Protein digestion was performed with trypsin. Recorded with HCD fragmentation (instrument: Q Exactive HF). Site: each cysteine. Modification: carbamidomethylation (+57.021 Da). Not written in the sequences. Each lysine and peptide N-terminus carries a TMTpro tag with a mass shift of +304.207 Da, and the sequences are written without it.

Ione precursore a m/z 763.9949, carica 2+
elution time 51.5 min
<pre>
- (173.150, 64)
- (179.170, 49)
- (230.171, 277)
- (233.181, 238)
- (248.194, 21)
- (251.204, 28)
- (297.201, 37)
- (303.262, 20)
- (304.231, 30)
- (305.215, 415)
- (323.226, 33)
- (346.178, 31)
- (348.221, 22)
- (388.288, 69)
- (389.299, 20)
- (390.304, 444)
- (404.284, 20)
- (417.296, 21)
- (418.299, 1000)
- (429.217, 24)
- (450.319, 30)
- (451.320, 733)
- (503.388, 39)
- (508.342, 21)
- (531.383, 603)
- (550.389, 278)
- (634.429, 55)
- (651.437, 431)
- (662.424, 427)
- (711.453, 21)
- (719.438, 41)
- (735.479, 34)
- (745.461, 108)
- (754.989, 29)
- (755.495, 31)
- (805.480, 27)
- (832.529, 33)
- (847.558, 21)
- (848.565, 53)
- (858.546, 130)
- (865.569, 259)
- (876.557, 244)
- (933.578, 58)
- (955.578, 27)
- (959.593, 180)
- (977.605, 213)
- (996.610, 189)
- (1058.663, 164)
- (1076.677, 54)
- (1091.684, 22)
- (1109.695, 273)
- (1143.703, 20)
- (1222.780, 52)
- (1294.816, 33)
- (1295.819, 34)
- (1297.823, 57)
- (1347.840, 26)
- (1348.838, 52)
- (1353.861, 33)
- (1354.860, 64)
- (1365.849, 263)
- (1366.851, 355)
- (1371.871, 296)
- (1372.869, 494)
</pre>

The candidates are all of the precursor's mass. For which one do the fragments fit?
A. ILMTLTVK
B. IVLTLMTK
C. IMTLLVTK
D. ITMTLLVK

Candidate A.

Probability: 99%
Peak identities: 418.299 (b1); 451.320 (y1); 531.383 (b2); 390.304 (a1); 651.437 (y3); 662.424 (b3); 305.215 (whole tag); 550.389 (y2); 1109.695 (y7); 865.569 (y5); 876.557 (b5); 977.605 (b6); 996.610 (y6); 959.593 (b6-H2O); 1058.663 (b7-H2O); 858.546 (b5-H2O); 745.461 (b4-H2O); 634.429 (a3); 1076.677 (b7); 848.565 (a5); 503.388 (a2); 346.178 (int LMT); 755.495 (parent-H2O²⁺ isotope); 754.989 (parent-H2O²⁺); 1091.684 (y7-H2O); 847.558 (y5-H2O)